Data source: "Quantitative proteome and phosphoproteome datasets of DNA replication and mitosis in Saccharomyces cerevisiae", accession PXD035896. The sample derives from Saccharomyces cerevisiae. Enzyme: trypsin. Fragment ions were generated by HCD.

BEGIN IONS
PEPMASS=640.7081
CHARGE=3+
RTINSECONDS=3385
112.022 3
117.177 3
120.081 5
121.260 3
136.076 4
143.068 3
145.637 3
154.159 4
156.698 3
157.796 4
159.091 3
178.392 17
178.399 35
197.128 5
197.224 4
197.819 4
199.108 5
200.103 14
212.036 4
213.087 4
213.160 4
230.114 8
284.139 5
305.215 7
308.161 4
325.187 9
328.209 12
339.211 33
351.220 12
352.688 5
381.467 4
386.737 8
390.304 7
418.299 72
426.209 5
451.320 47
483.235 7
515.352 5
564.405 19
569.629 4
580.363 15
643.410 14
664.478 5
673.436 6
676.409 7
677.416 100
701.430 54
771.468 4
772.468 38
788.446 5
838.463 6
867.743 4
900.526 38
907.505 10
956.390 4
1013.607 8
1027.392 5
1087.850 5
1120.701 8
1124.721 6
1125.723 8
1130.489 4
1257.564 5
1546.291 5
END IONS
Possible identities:
  (tmtpro)-LPWAQLTEPEK(tmtpro) | 99%
Chemical formula: C77[13C]14H144N16[15N]4O24
Precursor error: +0.6 ppm
Matched intensity: 62%
Bonds covered: 9 of 10
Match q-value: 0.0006
Species: Saccharomyces cerevisiae
Measured neutral mass: 1919.102 Da
Order not shown by the fragments: T7-E8
What each peak is: Imm-W (159.091) | internal-AQ (200.103) | internal-PW (284.139) | tag ion (305.215) | y3++ (339.211) | a1 (390.304) | b1 (418.299) | y1 (451.320) | internal-PWAQ (483.235) | b2 (515.352) | y2 (580.363) | a3 (673.436) | y3 (677.416) | b3 (701.430) | b4 (772.468) | y4-H2O (788.446) | b5 (900.526) | y5 (907.505) | b6 (1013.607)